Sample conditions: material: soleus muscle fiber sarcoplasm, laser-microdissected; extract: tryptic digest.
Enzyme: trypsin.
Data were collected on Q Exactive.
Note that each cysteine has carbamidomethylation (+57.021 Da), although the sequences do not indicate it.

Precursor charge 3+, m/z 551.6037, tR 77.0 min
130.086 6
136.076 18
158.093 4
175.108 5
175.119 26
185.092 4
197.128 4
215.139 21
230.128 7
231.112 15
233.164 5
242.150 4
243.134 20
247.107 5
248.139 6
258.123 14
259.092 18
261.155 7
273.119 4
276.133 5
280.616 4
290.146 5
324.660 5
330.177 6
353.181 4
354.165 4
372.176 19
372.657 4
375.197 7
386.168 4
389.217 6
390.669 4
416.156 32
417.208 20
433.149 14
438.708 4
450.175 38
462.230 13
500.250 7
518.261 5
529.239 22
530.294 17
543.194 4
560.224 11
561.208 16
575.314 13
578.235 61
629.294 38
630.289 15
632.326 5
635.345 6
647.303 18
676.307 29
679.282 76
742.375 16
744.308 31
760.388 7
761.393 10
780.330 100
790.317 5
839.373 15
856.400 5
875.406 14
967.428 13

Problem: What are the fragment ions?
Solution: 175.119 (y1 +R), 290.146 (y2 +D), 450.175 (y3 +C), 578.235 (y4 +Q), 679.282 (y5 +T), 780.330 (y6 +T), 390.669 (y6²⁺), 276.133 (b2 +QF), 389.217 (b3 +L), 518.261 (b4 +E), 647.303 (b5 +E), 760.388 (b6 +L), 158.093 (y1-NH3), 273.119 (y2-NH3), 433.149 (y3-NH3), 560.224 (y4-H2O), 561.208 (y4-NH3), 280.616 (y4-H2O²⁺), 875.406 (y7-H2O), 258.123 (b2-H2O), 500.250 (b4-H2O), 629.294 (b5-H2O), 742.375 (b6-H2O), 248.139 (a2), 197.128 (internal-LT-H2O), 215.139 (internal-LT), 243.134 (internal-LE), 259.092 (internal-EE), 354.165 (internal-LEE-H2O), 372.176 (internal-LEE)

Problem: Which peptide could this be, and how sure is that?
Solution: QFLEELLTTQCDR
Conf.: almost certain, 99%

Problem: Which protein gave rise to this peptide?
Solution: Myosin regulatory light chain 11 (Myl11, P97457), residues 118 to 130 (shared; other genes: 1).